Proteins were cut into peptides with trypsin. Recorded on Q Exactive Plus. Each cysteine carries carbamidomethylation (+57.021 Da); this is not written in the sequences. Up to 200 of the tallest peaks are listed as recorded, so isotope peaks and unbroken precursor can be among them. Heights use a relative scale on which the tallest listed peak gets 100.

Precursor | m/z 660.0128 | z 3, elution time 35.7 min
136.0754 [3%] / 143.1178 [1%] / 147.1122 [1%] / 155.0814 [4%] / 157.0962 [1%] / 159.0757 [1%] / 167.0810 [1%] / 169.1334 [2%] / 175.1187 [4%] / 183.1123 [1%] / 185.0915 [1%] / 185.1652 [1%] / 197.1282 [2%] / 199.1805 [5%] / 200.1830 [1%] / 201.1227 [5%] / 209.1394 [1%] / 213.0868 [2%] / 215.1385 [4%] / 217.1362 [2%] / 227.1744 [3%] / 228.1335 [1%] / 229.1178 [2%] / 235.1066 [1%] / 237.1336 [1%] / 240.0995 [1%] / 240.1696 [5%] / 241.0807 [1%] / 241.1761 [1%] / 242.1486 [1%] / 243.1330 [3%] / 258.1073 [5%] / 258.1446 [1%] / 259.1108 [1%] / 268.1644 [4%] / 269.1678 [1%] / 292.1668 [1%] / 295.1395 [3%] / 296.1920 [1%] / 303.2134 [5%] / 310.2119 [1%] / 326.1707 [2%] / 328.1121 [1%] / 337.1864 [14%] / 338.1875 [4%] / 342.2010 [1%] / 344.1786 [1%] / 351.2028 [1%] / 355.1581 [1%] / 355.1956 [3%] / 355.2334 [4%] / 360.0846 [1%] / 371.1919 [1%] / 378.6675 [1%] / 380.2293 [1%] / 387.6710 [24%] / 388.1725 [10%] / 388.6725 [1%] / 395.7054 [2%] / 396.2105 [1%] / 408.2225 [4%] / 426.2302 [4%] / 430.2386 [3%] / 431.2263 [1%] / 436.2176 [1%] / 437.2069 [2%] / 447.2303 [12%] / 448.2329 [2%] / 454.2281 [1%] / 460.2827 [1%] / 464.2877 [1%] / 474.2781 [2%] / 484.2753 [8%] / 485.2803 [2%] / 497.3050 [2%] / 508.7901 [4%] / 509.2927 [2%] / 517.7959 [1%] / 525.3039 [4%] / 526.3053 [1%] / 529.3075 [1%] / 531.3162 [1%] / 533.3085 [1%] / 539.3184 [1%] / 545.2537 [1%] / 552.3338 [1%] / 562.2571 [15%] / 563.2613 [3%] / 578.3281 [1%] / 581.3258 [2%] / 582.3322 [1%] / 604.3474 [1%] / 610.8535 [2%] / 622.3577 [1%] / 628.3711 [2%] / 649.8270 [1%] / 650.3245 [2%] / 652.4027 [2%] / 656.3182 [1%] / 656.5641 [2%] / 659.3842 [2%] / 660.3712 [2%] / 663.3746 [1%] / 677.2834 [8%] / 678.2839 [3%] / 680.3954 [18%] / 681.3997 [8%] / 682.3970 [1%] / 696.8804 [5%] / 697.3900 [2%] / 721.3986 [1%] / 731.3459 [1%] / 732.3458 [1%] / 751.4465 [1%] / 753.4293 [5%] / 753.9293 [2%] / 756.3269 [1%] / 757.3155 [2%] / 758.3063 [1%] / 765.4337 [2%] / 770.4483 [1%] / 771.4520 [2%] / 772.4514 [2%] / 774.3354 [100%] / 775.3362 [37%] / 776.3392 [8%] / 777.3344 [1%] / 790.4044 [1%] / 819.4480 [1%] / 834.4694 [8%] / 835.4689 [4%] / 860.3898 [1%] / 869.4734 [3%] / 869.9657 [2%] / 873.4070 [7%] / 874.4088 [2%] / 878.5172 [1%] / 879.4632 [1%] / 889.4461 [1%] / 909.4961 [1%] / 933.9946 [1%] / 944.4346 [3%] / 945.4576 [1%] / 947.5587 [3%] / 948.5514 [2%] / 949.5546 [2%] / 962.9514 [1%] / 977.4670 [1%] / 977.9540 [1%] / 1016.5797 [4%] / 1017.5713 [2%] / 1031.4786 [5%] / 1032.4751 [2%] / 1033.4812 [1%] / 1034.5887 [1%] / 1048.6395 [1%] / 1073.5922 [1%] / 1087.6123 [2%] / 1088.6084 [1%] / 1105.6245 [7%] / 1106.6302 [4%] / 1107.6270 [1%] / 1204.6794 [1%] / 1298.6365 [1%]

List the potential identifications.
LLQEPVPGISAVPDDSNAR
Estimated confidence: secure
Competing matches: none close

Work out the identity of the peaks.
* 175.12 = y1+
* 447.23 = y4+
* 562.26 = y5+
* 677.28 = y6+
* 774.34 = y7+
* 387.67 = y7++
* 873.41 = y8+
* 437.21 = y8++
* 944.43 = y9+
* 1031.48 = y10+
* 1298.64 = y13+
* 649.83 = y13++
* 227.17 = b2+
* 355.23 = b3+
* 484.28 = b4+
* 581.33 = b5+
* 680.40 = b6+
* 834.47 = b8+
* 947.56 = b9+
* 1034.59 = b10+
* 1105.62 = b11+
* 1204.68 = b12+
* 756.33 = y7-H2O+
* 757.32 = y7-NH3+
* 378.67 = y7-H2O++
* 663.37 = b6-NH3+
* 1016.58 = b10-H2O+
* 1087.61 = b11-H2O+
* 199.18 = a2+
* 652.40 = a6+
* 155.08 = int. PG
* 159.08 = int. SA
* 169.13 = int. PV-CO
* 183.11 = int. IS-H2O
* 185.09 = int. PD-CO
* 197.13 = int. PV
* 201.12 = int. IS
* 213.09 = int. PD
* 240.10 = int. QE-H2O
* 242.15 = int. LQ
* 258.11 = int. QE
* 258.14 = int. GIS
* 268.16 = int. PGI
* 326.17 = int. EPV
* 328.11 = int. PDD
* 351.20 = int. PVPG
* 355.16 = int. QEP
* 355.20 = int. PGIS
* 371.19 = int. LQE
* 454.23 = int. QEPV
* 464.29 = int. PVPGI
* 525.30 = int. PGISAV
* 200.18 = a2+ isotope
* 259.11 = int. QE isotope
* 269.17 = int. PGI isotope
* 388.17 = y7++ isotope
* 388.67 = y7++ 2nd isotope
* 448.23 = y4+ isotope
* 485.28 = b4+ isotope
* 526.31 = int. PGISAV isotope
* 563.26 = y5+ isotope
* 582.33 = b5+ isotope
* 678.28 = y6+ isotope
* 681.40 = b6+ isotope
* 682.40 = b6+ 2nd isotope
* 775.34 = y7+ isotope
* 776.34 = y7+ 2nd isotope
* 835.47 = b8+ isotope
* 874.41 = y8+ isotope
* 1032.48 = y10+ isotope
* 1033.48 = y10+ 2nd isotope
* 1088.61 = b11-H2O+ isotope
* 1106.63 = b11+ isotope
* 1107.63 = b11+ 2nd isotope

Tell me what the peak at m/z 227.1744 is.
You are looking at b2+ at m/z 227.1744, which corresponds to the first 2 residues (LL), charge 1+.

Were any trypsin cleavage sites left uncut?
There are none.

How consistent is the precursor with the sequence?
From the calculated m/z, 660.0128, an error of -0.1 ppm follows.